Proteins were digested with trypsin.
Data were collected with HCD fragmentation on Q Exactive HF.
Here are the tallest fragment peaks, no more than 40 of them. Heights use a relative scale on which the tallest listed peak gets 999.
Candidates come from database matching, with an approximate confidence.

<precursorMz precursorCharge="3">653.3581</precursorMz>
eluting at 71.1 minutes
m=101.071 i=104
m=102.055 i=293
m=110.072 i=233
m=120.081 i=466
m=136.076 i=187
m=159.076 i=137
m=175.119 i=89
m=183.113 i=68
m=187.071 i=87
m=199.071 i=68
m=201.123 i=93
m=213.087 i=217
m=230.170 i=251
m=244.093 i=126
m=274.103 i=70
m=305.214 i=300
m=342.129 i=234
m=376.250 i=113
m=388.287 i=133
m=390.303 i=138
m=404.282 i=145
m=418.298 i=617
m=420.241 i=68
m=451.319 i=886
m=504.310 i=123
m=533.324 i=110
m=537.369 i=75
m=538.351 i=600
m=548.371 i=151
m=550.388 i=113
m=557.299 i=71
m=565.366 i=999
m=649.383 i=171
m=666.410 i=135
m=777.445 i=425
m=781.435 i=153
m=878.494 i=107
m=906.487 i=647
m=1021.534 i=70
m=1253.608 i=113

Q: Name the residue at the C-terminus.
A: The residue is lysine (K).

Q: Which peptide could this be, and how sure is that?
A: (+304.21)-LFPDEISADQSK(+304.21)
Certainty: 0.90

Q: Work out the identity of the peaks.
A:
| m/z | ion |
|---|---|
| 101.071 | imm. Q |
| 102.055 | imm. E |
| 120.081 | imm. F |
| 159.076 | internal SA |
| 183.113 | internal IS-H2O |
| 187.071 | internal AD |
| 201.123 | internal IS |
| 213.087 | internal PD |
| 244.093 | internal DQ |
| 274.103 | internal SAD |
| 305.214 | whole tag |
| 342.129 | internal PDE |
| 390.303 | a1 |
| 418.298 | b1 |
| 451.319 | y1 |
| 537.369 | a2 |
| 538.351 | y2 |
| 565.366 | b2 |
| 649.383 | y3-NH3 |
| 666.410 | y3 |
| 777.445 | b4 |
| 781.435 | y4 |
| 878.494 | a5 |
| 906.487 | b5 |